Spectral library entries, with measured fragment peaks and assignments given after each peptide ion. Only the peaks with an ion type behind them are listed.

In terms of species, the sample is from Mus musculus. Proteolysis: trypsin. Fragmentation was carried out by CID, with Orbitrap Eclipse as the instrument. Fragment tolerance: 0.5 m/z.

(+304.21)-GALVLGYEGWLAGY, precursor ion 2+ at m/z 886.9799
[423.3, 22] y4
[546.4, 12] b3
[609.4, 11] y5
[645.6, 59] b4
[758.7, 100] b5
[795.5, 38] y7
[958.5, 17] y8
[978.6, 49] b7
[1015.5, 48] y9
[1107.7, 51] b8
[1108.6, 10] b8 iso1
[1128.8, 33] y10
[1164.7, 67] b9
[1165.7, 14] b9 iso1
[1350.8, 89] b10
[1464.1, 34] b11
[1465.0, 12] b11 iso1
Reliability: almost certain

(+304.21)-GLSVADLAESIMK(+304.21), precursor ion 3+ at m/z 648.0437
[424.3, 3] b6^2
[451.4, 32] y1
[452.5, 2] y1 iso1
[475.5, 2] b2
[480.9, 17] b7^2
[516.4, 25] b8^2
[581.0, 23] b9^2
[582.5, 100] y2
[615.5, 37] b10-H2O^2
[624.4, 16] b10^2
[671.9, 99] b11-H2O^2
[681.0, 25] b11^2
[695.6, 6] y3
[696.7, 2] y3 iso1
[746.5, 32] b12^2
[782.6, 4] y4
[847.6, 6] b6
[960.6, 6] b7
[1229.7, 7] b10-H2O
Reliability: almost certain

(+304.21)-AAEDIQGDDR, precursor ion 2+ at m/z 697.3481
[273.1, 3] y2-NH3
[290.1, 35] y2
[348.2, 5] a1
[376.2, 14] b1
[447.4, 9] b2
[462.3, 3] y4
[576.5, 16] b3
[590.3, 3] y5
[685.4, 3] y6-H2O
[688.3, 20] precursor-H2O^2
[691.5, 24] b4
[703.3, 10] y6
[804.5, 13] b5
[818.4, 11] y7
[932.4, 19] b6
[947.6, 5] y8
[1018.5, 23] y9
[1104.6, 100] b8
[1105.6, 3] b8 iso1
[1219.6, 33] b9
[1220.7, 4] b9 iso1
Reliability: almost certain

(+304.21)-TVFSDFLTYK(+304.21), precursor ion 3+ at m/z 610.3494
[307.8, 2] y2^2
[358.2, 3] y3^2
[451.4, 87] y1
[452.5, 7] y1 iso1
[479.3, 16] y5-H2O^2
[501.4, 32] b6^2
[505.4, 4] b2
[557.9, 60] b7^2
[589.4, 3] y7^2
[599.4, 25] b8-H2O^2
[652.5, 4] b3
[663.1, 10] y8^2
[680.9, 100] b9-H2O^2
[689.8, 15] b9^2
[715.5, 36] y3
[739.4, 3] b4
[810.6, 5] y4-H2O
[854.5, 25] b5
[1001.7, 24] b6
[1114.6, 5] b7
[1197.6, 5] b8-H2O
Reliability: almost certain